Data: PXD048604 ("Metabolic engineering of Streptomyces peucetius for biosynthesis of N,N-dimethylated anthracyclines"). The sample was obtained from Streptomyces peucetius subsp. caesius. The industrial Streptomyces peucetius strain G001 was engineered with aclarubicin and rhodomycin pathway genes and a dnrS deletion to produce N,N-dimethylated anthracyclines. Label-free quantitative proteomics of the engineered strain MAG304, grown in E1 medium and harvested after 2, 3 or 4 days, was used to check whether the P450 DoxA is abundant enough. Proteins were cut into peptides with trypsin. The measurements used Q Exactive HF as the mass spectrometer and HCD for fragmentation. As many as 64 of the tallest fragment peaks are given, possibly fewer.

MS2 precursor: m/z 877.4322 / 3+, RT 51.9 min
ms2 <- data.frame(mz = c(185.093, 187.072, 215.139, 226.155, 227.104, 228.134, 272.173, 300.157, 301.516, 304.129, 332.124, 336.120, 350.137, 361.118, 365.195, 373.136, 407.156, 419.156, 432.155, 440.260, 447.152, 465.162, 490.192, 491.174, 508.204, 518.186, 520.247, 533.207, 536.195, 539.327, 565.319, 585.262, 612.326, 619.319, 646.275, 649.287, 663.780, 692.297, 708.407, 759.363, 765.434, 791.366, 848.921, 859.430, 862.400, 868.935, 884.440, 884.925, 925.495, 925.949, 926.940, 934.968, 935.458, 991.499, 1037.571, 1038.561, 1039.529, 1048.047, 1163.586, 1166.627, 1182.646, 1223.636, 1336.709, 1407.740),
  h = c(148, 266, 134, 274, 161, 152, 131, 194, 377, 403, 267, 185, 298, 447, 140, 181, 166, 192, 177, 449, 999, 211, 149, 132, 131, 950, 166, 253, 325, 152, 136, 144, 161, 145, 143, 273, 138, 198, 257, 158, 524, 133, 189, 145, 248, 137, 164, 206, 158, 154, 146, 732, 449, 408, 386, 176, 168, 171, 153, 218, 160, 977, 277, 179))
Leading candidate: EGYDAIITAC[Carbamidomethyl]EALGEGSKPLDH[Carbamidomethyl]VK
Probability: 65%
Other possibilities: EGYDAIITAC[Carbamidomethyl]EALGEGSKPLDHVK[Carbamidomethyl] - 10%; none of these - 25%
Neutral mass: 2629.275 Da
Fragment matches for the leading candidate: 440.260 is y3, 765.434 is y6, 1037.571 is y9, 1166.627 is y10, 1223.636 is y11, 612.326 is y11^2, 1336.709 is y12, 1407.740 is y13, 848.921 is y15^2, 884.440 is y16^2, 934.968 is y17^2, 991.499 is y18^2, 1048.047 is y19^2, 187.072 is b2, 350.137 is b3, 465.162 is b4, 536.195 is b5, 649.287 is b6, 925.949 is y17-H2O^2, 1039.529 is y19-NH3^2, 332.124 is b3-H2O, 447.152 is b4-H2O, 518.186 is b5-H2O, 508.204 is a5, 215.139 is int IT, 226.155 is int KP, 300.157 is int DAI, 336.120 is int GYD, 361.118 is int AC[Carbamidomethyl]E, 407.156 is int GYDA, 432.155 is int AC[Carbamidomethyl]EA, 619.319 is int PLDH[Carbamidomethyl]V